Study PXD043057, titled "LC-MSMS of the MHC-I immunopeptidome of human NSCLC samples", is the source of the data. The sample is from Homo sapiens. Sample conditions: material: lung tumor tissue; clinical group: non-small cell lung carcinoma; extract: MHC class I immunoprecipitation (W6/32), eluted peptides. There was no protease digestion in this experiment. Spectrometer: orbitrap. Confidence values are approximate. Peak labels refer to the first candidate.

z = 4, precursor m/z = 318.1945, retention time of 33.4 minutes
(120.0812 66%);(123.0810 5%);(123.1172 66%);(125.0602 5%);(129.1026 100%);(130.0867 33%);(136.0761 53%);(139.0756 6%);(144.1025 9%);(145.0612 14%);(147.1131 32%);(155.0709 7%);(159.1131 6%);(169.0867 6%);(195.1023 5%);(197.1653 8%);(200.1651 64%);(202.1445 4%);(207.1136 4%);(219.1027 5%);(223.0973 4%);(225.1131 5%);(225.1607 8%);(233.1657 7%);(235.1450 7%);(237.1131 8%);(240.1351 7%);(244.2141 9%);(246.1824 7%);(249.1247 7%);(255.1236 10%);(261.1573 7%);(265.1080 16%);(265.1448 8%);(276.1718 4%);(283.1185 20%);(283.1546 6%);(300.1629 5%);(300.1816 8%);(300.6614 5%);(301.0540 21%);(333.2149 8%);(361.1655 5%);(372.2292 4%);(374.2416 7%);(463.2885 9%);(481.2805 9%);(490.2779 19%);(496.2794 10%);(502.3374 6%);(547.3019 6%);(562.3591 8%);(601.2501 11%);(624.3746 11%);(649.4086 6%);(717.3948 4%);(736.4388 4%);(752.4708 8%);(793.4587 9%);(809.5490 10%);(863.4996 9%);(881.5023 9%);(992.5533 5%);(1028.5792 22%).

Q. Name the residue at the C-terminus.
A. Lysine, K.

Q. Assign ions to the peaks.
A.
120.08: imm F
129.10: y1-H2O+
130.09: y1-NH3+
136.08: imm Y
147.11: y1+
225.16: b2-NH3+
246.18: y2+
333.21: y3+
372.23: b3-NH3+
496.28: y4+
624.37: y5+
752.47: y6+
863.50: y7-H2O+
1028.58: y8+

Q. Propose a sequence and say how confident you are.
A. KLFEKKYSVK [very high, 99%]

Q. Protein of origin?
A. TATA box-binding protein-associated factor RNA polymerase I subunit B (TAF1B, Q53T94), residues 567 to 576.

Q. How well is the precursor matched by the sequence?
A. The expected m/z is 318.1946, making the error -0.3 ppm.

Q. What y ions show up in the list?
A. y1, y2, y3, y4, y5, y6 and y8.

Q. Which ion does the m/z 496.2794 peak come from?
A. Ion: y4+. m/z: 496.2794. Corresponds to the last 4 residues (YSVK), charge 1+.